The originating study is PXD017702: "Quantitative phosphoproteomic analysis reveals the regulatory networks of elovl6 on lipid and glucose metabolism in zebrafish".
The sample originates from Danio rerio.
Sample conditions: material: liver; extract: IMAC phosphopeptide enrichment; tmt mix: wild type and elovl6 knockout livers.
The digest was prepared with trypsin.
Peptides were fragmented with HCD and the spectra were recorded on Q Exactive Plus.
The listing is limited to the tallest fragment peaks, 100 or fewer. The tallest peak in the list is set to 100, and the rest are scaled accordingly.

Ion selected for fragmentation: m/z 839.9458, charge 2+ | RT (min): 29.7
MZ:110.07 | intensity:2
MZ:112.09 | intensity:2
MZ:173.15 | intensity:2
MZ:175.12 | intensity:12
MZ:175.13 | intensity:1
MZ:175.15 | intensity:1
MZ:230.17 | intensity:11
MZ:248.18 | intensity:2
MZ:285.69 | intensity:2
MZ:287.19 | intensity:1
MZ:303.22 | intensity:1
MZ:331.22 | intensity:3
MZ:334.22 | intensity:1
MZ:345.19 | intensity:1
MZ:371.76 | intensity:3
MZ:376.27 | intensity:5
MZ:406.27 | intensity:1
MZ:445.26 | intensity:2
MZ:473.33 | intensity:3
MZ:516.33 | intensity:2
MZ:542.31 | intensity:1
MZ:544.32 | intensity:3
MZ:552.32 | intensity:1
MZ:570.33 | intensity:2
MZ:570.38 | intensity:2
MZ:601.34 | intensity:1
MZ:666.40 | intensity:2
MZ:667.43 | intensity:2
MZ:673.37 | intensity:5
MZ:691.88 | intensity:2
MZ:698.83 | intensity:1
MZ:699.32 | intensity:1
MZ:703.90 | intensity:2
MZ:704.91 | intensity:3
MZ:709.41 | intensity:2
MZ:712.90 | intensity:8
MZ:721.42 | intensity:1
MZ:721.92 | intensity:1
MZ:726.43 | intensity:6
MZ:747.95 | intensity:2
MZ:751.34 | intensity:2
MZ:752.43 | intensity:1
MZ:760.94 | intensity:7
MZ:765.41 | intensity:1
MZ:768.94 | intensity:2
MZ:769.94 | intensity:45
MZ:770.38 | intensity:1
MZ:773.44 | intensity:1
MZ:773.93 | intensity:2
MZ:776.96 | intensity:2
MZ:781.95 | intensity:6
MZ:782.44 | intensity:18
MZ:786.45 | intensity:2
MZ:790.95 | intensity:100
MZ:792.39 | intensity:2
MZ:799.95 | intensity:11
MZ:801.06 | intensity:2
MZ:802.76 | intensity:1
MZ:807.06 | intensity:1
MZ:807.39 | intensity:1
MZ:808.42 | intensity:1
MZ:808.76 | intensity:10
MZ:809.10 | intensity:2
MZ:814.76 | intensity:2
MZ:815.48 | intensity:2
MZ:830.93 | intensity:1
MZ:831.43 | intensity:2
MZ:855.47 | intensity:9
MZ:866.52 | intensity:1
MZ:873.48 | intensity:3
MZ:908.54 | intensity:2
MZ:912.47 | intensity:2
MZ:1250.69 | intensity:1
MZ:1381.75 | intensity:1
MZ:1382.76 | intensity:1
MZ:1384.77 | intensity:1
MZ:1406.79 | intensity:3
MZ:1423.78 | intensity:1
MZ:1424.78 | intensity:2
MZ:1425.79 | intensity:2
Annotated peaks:
immonium R-NH3 112.09
y1 175.12
tag ion 230.17
a1 303.22
b1 331.22
b2 445.26
a3 516.33
b3 544.32
int(PGQLR) 552.32
b4 673.37
b11-H3PO4^2 703.90
y6-NH3 709.41
y6 726.43
b5 786.45
parent-H3PO4^2 790.95
parent-H2O^2 830.93
parent-NH3^2 831.43
b6-H3PO4 855.47
y8-H3PO4 908.54
b10-H3PO4 1250.69
b11-H3PO4 1406.79
Sequences that fit:
#1 [+229.1629]-TNVELS[+79.9663]PGQLRR, 99%
Chemical formula: C65[13C]4H121N21[15N]O24P | Precursor mass error: +0.3 ppm | Explained intensity: 47% | Bonds covered: 7 of 11 | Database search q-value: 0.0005 | Protein: Specifically androgen-regulated gene protein (LOC101883471, A0A8M2B998) | Neutral mass: 1677.877 Da | Residues whose order the peaks leave open: P7-R11